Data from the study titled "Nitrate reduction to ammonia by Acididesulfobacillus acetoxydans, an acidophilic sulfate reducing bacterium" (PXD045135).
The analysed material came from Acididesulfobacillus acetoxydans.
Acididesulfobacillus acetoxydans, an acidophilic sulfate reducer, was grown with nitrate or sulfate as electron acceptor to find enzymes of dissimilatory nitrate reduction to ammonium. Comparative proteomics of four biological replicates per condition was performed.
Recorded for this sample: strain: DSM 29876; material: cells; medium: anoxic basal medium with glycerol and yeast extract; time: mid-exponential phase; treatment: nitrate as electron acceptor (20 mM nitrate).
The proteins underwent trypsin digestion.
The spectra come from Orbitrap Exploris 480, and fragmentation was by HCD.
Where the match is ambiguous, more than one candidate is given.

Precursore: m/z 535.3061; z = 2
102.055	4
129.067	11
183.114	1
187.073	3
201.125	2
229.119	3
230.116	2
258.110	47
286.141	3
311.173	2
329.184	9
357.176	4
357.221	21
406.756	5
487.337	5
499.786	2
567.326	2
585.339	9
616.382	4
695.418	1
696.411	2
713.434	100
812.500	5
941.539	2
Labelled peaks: y4 = 487.337, y5 +E = 616.382, y6 +P = 713.434, y6^2+ = 357.221, y7 +V = 812.500, y7^2+ = 406.756, y8 +E = 941.539, y9^2+ +G = 499.786, b2 +AG = 129.067, b3 +E = 258.110, b4 +V = 357.176, y6-H2O = 695.418, y6-NH3 = 696.411, a3 = 230.116, a4 = 329.184, int. GE = 187.073, int. EV-CO = 201.125, int. EV = 229.119, int. GEV = 286.141, int. PEAIR = 567.326, E immonium = 102.055
Top hit: AGEVPEAIRK [0.99]
Modified residues: none
Precursor mass error: +4.6 ppm
Intensity explained: 95%
Bond coverage: 6 of 9
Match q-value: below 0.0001
Precursor neutral mass: 1068.598 Da
Residues the ladder does not order: A7-K10